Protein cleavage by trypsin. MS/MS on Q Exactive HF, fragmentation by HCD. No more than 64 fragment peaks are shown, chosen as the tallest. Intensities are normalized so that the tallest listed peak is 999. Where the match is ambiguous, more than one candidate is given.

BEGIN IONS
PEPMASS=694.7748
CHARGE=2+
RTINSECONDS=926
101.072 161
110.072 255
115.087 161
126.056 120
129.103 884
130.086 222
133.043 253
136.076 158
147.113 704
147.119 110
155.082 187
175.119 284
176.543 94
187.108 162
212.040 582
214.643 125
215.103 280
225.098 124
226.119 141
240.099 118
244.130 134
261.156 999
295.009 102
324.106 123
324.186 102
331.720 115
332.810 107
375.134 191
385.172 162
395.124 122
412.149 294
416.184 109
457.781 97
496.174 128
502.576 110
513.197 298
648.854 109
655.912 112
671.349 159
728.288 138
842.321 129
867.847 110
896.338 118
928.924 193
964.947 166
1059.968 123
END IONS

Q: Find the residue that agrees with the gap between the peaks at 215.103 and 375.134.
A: Gap 160.031: cysteine (C) with carbamidomethylation, residue mass 160.031.

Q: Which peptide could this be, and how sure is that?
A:
#1 VDC(+57.02)TANTNTC(+47.98)NK, strong, 90%

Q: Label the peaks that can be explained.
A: y1-H2O 129.103; y1-NH3 130.086; imm. C(cam) 133.043; y1 147.113; a2 187.108; b2 215.103; y2-NH3 244.130; y2 261.156; b3 375.134; y3-NH3 395.124; y3 412.149; y4-NH3 496.174; y4 513.197; y6 728.288; y7 842.321; y8-NH3 896.338